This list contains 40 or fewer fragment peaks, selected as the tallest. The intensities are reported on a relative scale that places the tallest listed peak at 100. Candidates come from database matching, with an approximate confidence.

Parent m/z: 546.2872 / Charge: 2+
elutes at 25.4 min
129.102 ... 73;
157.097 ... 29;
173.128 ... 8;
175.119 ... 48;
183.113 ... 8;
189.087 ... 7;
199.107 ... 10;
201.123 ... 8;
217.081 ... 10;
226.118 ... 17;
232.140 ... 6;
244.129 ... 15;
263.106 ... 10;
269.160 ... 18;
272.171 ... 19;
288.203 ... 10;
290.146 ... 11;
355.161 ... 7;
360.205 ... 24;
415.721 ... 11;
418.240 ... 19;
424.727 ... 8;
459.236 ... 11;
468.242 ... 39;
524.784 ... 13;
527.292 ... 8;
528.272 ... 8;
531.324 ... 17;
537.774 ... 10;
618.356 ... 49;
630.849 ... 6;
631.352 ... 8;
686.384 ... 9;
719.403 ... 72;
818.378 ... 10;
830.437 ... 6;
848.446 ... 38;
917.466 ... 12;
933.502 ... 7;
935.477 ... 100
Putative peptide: [+43.0058]-LSETSIKDR
Estimated confidence: 99%
Alternative assignments: n/a
Mods: carbamylation on the N-terminus; Calculated mass: 1090.5619 Da; Precursor error: -1.8 ppm; Explained intensity: 81%; Taxon: Homo sapiens; Measured neutral mass: 1090.560 Da
Labelled peaks: 935.477 (y8); 129.102 (a1); 719.403 (y6); 618.356 (y5); 175.119 (y1); 468.242 (y8 2+); 848.446 (y7); 157.097 (b1); 360.205 (y6 2+); 418.240 (y3); 226.118 (b2-H2O); 531.324 (y4); 244.129 (b2); 415.721 (y7-H2O 2+); 290.146 (y2); 459.236 (b8 2+); 217.081 (int SE); 537.774 (parent-NH3 2+); 424.727 (y7 2+); 201.123 (int SI); 173.128 (int SI-CO); 183.113 (int SI-H2O); 355.161 (b3-H2O); 189.087 (int TS); 830.437 (y7-H2O)

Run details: The sample is from Homo sapiens. Sample details: clinical group: histologically normal; time: fetal; material: testis; extract: basic reversed-phase peptide fractionation; method: basic reversed-phase fractionation, LTQ Orbitrap Elite; fraction: 09. The protein sample was treated with trypsin for digestion. Acquired with HCD fragmentation.